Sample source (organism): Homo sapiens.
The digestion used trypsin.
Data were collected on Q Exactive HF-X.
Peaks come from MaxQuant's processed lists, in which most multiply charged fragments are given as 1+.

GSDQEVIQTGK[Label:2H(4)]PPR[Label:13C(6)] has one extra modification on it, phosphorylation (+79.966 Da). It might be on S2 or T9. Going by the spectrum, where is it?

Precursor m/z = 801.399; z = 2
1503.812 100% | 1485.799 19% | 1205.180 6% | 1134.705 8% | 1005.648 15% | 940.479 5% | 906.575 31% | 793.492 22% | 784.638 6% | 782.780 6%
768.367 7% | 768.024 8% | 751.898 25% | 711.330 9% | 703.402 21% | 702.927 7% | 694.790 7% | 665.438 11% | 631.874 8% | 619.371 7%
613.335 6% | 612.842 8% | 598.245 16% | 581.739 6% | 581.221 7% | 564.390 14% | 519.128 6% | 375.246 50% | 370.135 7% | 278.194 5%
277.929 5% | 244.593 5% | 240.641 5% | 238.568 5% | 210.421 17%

For y7 at 793.492, y8 at 906.575 and y9 at 1005.648, S2 gives a match and placement on T9 gives none. Assigned site S2: GS[Phospho]DQEVIQTGK[Label:2H(4)]PPR[Label:13C(6)].

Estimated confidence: high, 99%
Assignments:
278.19 y2
370.14 b4-H3PO4
375.25 y3
564.39 y5
598.25 b6-H3PO4
631.87 y11²⁺
665.44 y6
711.33 b13²⁺
793.49 y7
906.58 y8
1005.65 y9
1134.71 y10